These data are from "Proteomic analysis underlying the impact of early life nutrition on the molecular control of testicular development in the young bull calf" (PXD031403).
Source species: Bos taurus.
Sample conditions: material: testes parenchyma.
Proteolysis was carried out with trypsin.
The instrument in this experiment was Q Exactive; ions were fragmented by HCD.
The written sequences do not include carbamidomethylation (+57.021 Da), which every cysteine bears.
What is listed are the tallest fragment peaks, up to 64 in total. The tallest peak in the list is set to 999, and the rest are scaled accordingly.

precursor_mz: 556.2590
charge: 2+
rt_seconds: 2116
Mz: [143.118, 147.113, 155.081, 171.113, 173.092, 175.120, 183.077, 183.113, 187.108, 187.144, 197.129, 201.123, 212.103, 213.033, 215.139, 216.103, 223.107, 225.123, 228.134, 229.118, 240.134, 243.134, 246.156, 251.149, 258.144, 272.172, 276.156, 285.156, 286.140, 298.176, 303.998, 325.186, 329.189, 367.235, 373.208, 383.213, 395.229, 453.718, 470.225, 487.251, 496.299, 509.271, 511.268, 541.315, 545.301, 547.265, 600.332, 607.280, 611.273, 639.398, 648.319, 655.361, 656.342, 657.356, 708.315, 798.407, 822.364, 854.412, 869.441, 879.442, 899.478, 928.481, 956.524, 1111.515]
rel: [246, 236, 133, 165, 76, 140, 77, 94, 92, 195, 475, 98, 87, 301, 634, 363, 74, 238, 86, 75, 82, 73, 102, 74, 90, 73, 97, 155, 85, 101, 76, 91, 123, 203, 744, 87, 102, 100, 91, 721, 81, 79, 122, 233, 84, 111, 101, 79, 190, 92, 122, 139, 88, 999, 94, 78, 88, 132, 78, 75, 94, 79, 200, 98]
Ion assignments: 175.12 y1, 854.41 y9, 329.19 y3, 547.27 precursor-H2O^2, 1111.52 precursor, 272.17 y2
Proposed peptides: {"QEGGPGEQGPR": "90%"}
Molecular formula: C44H70N16O18
Calculated mass: 1110.5054 Da
Mass error: -1.8 ppm
Share of listed intensity explained: 6%
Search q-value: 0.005
Source protein: SHC SH2 domain-binding protein 1 (SHCBP1, A0AAA9S859)
Position in protein: 3-13
Organism: Bos taurus
Observed mass: 1110.503 Da
Residues the ladder does not order: Q1-E2, G3-Q8